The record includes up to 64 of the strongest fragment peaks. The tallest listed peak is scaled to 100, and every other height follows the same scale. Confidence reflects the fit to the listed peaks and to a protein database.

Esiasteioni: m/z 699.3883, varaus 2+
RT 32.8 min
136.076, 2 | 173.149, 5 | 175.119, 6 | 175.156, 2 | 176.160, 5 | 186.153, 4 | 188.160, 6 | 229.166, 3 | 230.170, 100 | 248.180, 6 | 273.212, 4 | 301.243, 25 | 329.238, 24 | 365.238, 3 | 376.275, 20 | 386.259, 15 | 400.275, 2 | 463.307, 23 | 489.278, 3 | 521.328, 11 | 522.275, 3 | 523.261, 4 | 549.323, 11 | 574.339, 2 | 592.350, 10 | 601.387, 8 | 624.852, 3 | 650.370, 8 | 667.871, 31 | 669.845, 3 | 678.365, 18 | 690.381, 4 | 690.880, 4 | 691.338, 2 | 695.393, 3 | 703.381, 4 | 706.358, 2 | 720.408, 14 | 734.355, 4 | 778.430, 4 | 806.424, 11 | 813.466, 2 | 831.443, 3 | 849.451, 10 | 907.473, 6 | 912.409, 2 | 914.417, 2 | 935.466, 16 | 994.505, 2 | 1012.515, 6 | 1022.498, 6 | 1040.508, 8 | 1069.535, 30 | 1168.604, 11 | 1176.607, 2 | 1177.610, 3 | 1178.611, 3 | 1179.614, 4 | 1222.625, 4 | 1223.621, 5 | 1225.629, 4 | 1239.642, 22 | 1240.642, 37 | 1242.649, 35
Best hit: [TMT6plex]-VGYEQESK[TMT6plex]
Probability correct: 0.99
PTMs: a TMT 6/10/11-plex tag on the N-terminus and a TMT 6/10/11-plex tag on K8
Chemical formula: C56[13C]8H102N12[15N]2O20
Calculated mass: 1396.7604 Da
Error: +1.2 ppm
Bond coverage: 7 of 7
Source protein: Metabotropic glutamate receptor (mGluR, P91685)
Measured neutral mass: 1396.762 Da
Assignments:
136.076, 2 [Y immonium] | 173.149, 5 [none] | 175.119, 6 [none] | 175.156, 2 [none] | 176.160, 5 [none] | 186.153, 4 [none] | 188.160, 6 [none] | 229.166, 3 [none] | 230.170, 100 [intact tag] | 248.180, 6 [none] | 273.212, 4 [none] | 301.243, 25 [a1+] | 329.238, 24 [b1+] | 365.238, 3 [none] | 376.275, 20 [y1+] | 386.259, 15 [b2+] | 400.275, 2 [none] | 463.307, 23 [y2+] | 489.278, 3 [none] | 521.328, 11 [a3+] | 522.275, 3 [none] | 523.261, 4 [none] | 549.323, 11 [b3+] | 574.339, 2 [y3-H2O+] | 592.350, 10 [y3+] | 601.387, 8 [none] | 624.852, 3 [none] | 650.370, 8 [a4+] | 667.871, 31 [none] | 669.845, 3 [none] | 678.365, 18 [b4+] | 690.381, 4 [parent-H2O++] | 690.880, 4 [parent-NH3++] | 691.338, 2 [none] | 695.393, 3 [none] | 703.381, 4 [y4-NH3+] | 706.358, 2 [none] | 720.408, 14 [y4+] | 734.355, 4 [none] | 778.430, 4 [a5+] | 806.424, 11 [b5+] | 813.466, 2 [none] | 831.443, 3 [y5-H2O+] | 849.451, 10 [y5+] | 907.473, 6 [a6+] | 912.409, 2 [none] | 914.417, 2 [none] | 935.466, 16 [b6+] | 994.505, 2 [y6-H2O+] | 1012.515, 6 [y6+] | 1022.498, 6 [b7+] | 1040.508, 8 [none] | 1069.535, 30 [y7+] | 1168.604, 11 [none] | 1176.607, 2 [none] | 1177.610, 3 [none] | 1178.611, 3 [none] | 1179.614, 4 [none] | 1222.625, 4 [none] | 1223.621, 5 [none] | 1225.629, 4 [none] | 1239.642, 22 [none] | 1240.642, 37 [none] | 1242.649, 35 [none]

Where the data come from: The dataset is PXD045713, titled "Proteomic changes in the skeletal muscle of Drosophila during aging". The sample was sourced from Drosophila melanogaster. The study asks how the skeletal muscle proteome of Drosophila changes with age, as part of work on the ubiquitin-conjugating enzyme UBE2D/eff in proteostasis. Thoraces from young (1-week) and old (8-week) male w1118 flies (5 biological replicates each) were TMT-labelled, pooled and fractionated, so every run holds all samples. The sample: run type: fraction series; strain: w1118; material: thorax (skeletal muscle), male; mixed conditions: age 1 week and 8 weeks; fraction: 9. The proteins underwent trypsin digestion. Instrument used: Orbitrap Fusion. Fragmentation used: HCD.